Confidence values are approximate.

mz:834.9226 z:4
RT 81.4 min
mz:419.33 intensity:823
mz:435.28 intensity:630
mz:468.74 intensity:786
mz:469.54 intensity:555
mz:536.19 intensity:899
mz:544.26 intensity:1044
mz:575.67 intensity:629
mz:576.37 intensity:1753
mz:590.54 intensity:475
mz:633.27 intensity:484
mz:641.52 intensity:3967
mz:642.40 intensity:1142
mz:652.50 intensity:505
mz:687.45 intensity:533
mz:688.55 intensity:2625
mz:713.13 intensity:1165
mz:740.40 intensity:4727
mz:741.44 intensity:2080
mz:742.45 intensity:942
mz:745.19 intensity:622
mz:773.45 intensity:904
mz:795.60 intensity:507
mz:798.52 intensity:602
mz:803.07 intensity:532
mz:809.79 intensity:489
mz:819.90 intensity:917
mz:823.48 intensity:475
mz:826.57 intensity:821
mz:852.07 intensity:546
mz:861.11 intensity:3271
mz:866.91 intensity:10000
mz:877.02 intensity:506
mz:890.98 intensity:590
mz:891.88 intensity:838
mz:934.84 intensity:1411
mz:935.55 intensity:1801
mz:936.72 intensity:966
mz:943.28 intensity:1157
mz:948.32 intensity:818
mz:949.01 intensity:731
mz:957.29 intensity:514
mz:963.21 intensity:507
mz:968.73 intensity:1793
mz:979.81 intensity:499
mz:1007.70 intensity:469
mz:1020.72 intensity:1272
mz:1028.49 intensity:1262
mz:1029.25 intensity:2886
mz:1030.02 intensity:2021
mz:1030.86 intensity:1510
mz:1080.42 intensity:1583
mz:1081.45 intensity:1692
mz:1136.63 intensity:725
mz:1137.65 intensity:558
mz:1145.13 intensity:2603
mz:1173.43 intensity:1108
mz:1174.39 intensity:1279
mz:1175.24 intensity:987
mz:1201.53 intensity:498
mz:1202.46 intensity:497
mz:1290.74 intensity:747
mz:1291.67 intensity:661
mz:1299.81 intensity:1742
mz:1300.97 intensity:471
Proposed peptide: (tmt)-NSLPVPVLETYNTC(cam)DTPPPLNNLTPYR + a sodium ion in place of a proton (+21.982 Da) (site open), 40%
Assignments: 419.33 b6(2+), 435.28 y3, 536.19 y4, 544.26 b3, 641.52 b4 or y11(2+), 740.40 b5, 741.44 b5 M+1, 890.98 y15(2+), 948.32 y16(2+), 1028.49 b16(2+), 1080.42 y18(2+), 1174.39 b19(2+)

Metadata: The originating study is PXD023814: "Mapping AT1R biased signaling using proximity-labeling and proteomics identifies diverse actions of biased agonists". Sampled organism(s): Homo sapiens. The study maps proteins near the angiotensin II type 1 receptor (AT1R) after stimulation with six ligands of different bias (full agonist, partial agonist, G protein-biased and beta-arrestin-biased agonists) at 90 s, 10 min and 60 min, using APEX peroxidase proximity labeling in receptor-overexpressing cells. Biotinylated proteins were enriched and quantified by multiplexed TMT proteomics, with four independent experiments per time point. Experimental condition: material: cells (streptavidin-enriched proximity-labeled proteins); genotype: doxycycline-inducible AT1R-APEX overexpression; extract: biotin-streptavidin enrichment; method: TMT multiplexed labeling, Orbitrap. Digestion of the proteins employed trypsin. These are CID spectra. Expect fragment mass errors of up to 0.5 m/z.